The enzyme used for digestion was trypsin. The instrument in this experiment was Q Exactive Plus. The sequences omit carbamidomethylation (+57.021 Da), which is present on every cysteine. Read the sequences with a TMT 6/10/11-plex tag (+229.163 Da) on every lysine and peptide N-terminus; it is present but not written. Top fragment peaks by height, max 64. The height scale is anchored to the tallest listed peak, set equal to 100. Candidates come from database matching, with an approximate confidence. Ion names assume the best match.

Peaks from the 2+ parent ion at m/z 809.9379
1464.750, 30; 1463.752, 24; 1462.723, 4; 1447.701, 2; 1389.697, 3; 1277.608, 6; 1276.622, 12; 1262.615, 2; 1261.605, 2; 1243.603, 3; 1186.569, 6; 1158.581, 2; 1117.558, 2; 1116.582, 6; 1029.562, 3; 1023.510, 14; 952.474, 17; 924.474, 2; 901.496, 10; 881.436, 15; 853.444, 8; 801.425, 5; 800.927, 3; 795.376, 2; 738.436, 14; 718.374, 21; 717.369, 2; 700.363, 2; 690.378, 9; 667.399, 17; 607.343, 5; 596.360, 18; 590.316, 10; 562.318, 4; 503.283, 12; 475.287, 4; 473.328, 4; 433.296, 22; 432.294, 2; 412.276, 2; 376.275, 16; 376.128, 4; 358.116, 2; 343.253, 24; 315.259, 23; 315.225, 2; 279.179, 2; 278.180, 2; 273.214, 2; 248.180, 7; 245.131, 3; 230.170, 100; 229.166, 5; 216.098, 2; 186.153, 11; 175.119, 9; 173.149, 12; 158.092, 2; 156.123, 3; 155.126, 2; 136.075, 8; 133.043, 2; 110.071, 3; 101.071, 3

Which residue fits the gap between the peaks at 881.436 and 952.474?
The spacing of 71.038 matches alanine (A), whose residue mass is 71.037.

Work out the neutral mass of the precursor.
Using (m/z − 1.00728) × 2, the mass is 1617.861 Da.

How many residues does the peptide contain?
The peptide is 10 residues long.

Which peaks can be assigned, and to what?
{"101.071": "imm. Q", "133.043": "imm. C(cam)", "136.075": "imm. Y", "216.098": "int SQ", "230.170": "tag ion", "315.259": "a1", "343.253": "b1", "358.116": "int CSQ-H2O", "376.128": "int CSQ", "376.275": "y1", "433.296": "y2", "475.287": "a2", "503.283": "b2", "562.318": "a3", "590.316": "b3", "596.360": "y3", "667.399": "y4", "690.378": "a4", "700.363": "b4-H2O", "718.374": "b4", "738.436": "y5", "800.927": "p-H2O 2+", "801.425": "p-NH3 2+", "853.444": "a5", "881.436": "b5", "901.496": "y6", "924.474": "a6", "952.474": "b6", "1023.510": "b7", "1029.562": "y7", "1116.582": "y8", "1158.581": "a8", "1186.569": "b8", "1243.603": "b9", "1276.622": "y9"}

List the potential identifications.
1. ICSQYAAYGK: 99%

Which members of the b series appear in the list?
b1, b2, b3, b4, b5, b6, b7, b8 and b9.